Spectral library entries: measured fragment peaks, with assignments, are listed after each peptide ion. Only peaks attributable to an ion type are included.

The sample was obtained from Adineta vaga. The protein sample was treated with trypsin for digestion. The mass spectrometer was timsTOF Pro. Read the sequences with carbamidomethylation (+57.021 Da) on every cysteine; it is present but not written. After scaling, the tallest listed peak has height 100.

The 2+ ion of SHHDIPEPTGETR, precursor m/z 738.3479
	225.101 ... 9 "b2"
	276.164 ... 3 "y2"
	344.147 ... 4 "b3-H2O"
	362.158 ... 8 "b3"
	366.178 ... 13 "int. HDI"
	459.175 ... 4 "b4-H2O"
	477.183 ... 32 "b4"
	562.273 ... 10 "a5"
	590.270 ... 68 "b5"
	626.304 ... 82 "y11 2+"
	660.336 ... 18 "y6"
	685.826 ... 4 "y12-H2O 2+"
	687.318 ... 6 "b6"
	729.344 ... 7 "p-H2O 2+"
	729.841 ... 8 "p-NH3 2+"
	789.359 ... 2 "y7"
	816.363 ... 10 "b7"
	886.426 ... 100 "y8"
	996.453 ... 3 "b9-H2O"
	999.504 ... 14 "y9"
	1000.515 ... 15 "y9 iso1"
	1114.539 ... 22 "y10"
	1251.599 ... 10 "y11"
ID confidence: 99%

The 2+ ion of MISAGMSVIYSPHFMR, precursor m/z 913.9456
	217.137 ... 8 "a2"
	276.103 ... 6 "int. GMS"
	332.163 ... 14 "b3"
	347.138 ... 6 "int. SAGM"
	403.206 ... 8 "b4"
	453.235 ... 10 "y3"
	460.220 ... 11 "b5"
	618.814 ... 10 "y10 2+"
	670.309 ... 8 "y5-NH3"
	687.340 ... 56 "y5"
	759.354 ... 9 "b8-H2O"
	774.372 ... 77 "y6"
	777.361 ... 19 "b8"
	791.879 ... 16 "y14 2+"
	839.424 ... 9 "y15-H2O 2+"
	937.433 ... 100 "y7"
	1050.523 ... 86 "y8"
	1149.585 ... 18 "y9"
	1150.586 ... 26 "y9 iso1"
	1236.621 ... 28 "y10"
	1237.622 ... 29 "y10 iso1"
	1582.767 ... 7 "y14"
ID confidence: 99%

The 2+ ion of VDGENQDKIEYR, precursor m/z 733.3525
	272.125 ... 3 "b3"
	302.100 ... 3 "int. DGE"
	338.183 ... 28 "y2"
	416.141 ... 3 "int. DGEN"
	467.226 ... 30 "y3"
	515.210 ... 7 "b5"
	533.271 ... 18 "y8 2+"
	580.310 ... 24 "y4"
	589.285 ... 4 "y9-NH3 2+"
	617.305 ... 3 "y10-H2O 2+"
	617.794 ... 9 "y10-NH3 2+"
	626.247 ... 6 "b6-NH3"
	626.303 ... 100 "y10 2+"
	643.271 ... 11 "b6"
	675.302 ... 3 "y11-NH3 2+"
	683.818 ... 41 "y11 2+"
	708.406 ... 30 "y5"
	724.349 ... 33 "p-H2O 2+"
	724.841 ... 43 "p-NH3 2+"
	758.294 ... 13 "b7"
	823.431 ... 37 "y6"
	886.386 ... 6 "b8"
	934.463 ... 7 "y7-NH3"
	951.491 ... 20 "y7"
	999.472 ... 8 "b9"
	1048.507 ... 12 "y8-NH3"
	1065.531 ... 19 "y8"
	1128.515 ... 13 "b10"
ID confidence: 99%